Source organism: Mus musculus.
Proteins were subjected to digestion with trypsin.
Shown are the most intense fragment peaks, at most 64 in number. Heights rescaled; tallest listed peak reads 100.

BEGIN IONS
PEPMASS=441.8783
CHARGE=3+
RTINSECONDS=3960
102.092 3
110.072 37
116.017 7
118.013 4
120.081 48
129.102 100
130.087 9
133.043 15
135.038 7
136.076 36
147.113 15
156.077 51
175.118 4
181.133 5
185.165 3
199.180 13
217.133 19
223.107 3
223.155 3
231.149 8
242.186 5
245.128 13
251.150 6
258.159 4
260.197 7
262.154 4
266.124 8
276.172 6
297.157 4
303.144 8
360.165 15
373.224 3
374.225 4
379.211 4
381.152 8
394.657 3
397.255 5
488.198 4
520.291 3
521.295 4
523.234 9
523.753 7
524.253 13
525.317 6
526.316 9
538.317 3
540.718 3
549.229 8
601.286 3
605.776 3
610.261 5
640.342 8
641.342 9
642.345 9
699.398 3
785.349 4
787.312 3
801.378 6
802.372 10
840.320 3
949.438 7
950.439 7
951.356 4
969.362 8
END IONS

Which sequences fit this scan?
  LLKEDDSYGFH (high, 99%)

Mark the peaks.
156.077 = y1, 303.144 = y2, 360.165 = y3, 523.234 = y4, 610.261 = y5, 840.320 = y7, 969.362 = y8, 549.229 = y9++, 605.776 = y10++, 951.356 = y8-H2O, 540.718 = y9-NH3++, 199.180 = a2, 488.198 = int(KEDD), 110.072 = H immonium, 120.081 = F immonium, 136.076 = Y immonium

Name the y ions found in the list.
y1, y2, y3, y4, y5, y7, y8, y9 and y10.

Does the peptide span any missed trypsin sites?
The peptide has 1, after K3.